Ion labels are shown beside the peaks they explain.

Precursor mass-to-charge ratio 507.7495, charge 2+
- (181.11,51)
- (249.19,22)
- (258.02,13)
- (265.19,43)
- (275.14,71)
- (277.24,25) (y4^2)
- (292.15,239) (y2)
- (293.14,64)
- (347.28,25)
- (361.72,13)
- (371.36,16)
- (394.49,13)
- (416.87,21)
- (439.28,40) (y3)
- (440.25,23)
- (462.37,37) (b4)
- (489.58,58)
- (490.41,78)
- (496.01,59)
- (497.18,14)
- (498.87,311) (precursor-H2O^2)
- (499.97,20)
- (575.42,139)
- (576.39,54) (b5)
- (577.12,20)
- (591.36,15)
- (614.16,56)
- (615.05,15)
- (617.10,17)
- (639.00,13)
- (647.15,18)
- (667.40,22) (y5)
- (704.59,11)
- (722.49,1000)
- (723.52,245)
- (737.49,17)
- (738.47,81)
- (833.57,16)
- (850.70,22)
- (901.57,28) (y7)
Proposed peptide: ISFNNM(+15.99)HK(+8.01)
Assignment confidence: confident
Close rivals: nothing close
Molecular formula: C37[13C]6H67N11[15N]2O13S | Calculated monoisotopic mass: 1013.4844 Da | Precursor error: +0.0 ppm | Explained intensity: 25% | Bond coverage: 5 of 7 | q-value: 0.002 | Protein match: YdbT-like protein (Q8GPI5) | Position in protein: 330-337 | Taxon: Staphylococcus aureus

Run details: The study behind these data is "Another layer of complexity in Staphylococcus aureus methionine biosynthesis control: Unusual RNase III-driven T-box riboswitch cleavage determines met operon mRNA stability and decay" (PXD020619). Sample: Staphylococcus aureus subsp. aureus str. Newman. Digestion was done with trypsin. MS2 resolution: low (0.5 m/z tolerance).